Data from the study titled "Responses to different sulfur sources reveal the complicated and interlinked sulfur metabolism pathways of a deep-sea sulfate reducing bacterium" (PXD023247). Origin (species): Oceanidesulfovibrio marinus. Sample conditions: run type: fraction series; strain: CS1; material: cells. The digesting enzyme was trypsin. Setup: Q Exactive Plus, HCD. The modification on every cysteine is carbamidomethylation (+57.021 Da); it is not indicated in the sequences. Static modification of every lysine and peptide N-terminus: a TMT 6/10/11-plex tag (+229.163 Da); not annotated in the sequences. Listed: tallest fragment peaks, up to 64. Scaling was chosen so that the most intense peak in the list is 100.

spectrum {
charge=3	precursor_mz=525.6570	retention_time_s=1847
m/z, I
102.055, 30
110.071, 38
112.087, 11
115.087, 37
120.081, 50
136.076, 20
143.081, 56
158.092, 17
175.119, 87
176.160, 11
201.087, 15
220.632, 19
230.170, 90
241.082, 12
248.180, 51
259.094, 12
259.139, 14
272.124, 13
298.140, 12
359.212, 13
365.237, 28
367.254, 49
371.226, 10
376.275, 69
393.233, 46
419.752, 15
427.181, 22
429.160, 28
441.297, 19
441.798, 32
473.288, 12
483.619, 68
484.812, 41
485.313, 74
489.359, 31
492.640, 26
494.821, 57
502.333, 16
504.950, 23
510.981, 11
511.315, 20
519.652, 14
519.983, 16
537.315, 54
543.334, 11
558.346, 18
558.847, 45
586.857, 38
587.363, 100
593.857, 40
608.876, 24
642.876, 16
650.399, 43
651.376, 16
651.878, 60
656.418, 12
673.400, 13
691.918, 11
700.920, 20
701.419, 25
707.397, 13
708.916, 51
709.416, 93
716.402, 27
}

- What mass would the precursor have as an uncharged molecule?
  M = (m/z − 1.00728) × 3 = 1573.949 Da.

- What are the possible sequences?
  1. ELDKEILTR	high, 99%

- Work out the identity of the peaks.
  - imm(E), 102.055
- imm(R-NH3), 112.087
- y1-NH3, 158.092
- y1, 175.119
- cleaved tag, 230.170
- y2-NH3, 259.139
- b1, 359.212
- y6^2, 494.821
- y4, 502.333
- parent-H2O^3, 519.652
- parent-NH3^3, 519.983
- b5^2, 537.315
- y7-H2O^2, 543.334
- b6^2, 593.857
- y8^2, 608.876
- b7^2, 650.399
- b8-H2O^2, 691.918
- b8^2, 700.920
- b8^2 iso1, 701.419

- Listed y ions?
  y1, y4, y6 and y8.